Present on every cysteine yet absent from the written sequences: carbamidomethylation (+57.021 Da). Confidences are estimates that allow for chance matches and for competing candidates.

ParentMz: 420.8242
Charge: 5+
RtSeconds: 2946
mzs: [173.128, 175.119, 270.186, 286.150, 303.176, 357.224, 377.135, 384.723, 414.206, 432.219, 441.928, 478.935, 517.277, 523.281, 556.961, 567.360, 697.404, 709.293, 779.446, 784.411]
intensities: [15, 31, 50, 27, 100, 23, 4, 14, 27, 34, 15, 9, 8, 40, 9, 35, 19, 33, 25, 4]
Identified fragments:
175.12 y1
303.18 y2
432.22 y3
357.22 b3
567.36 b5
779.45 b7
784.41 b14^2+
523.28 b14^3+
556.96 b15^3+
286.15 y2-NH3
414.21 y3-H2O
173.13 a2
Proposed peptides:
#1 SLRPLPDKHHGLTDTEQR (prob. 90%)
Modified residues: none | Chemical formula: C89H146N30O29 | Intensity explained: 71% | Cleavages seen: 7 of 17 | Organism: Pseudomonas putida | Residues the ladder does not order: S1-R3, P4-L5, P6-D7, K8-D14

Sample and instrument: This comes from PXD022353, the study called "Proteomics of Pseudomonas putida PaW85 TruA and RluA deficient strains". Organism: Pseudomonas putida KT2440. Recorded for this sample: strain: PaW85 (KT2440 isogenic); material: whole cells; genotype: truA deletion; medium: M9 glucose + casamino acids; time: mid-log phase. For digestion, trypsin was used. The instrument was LTQ Orbitrap XL.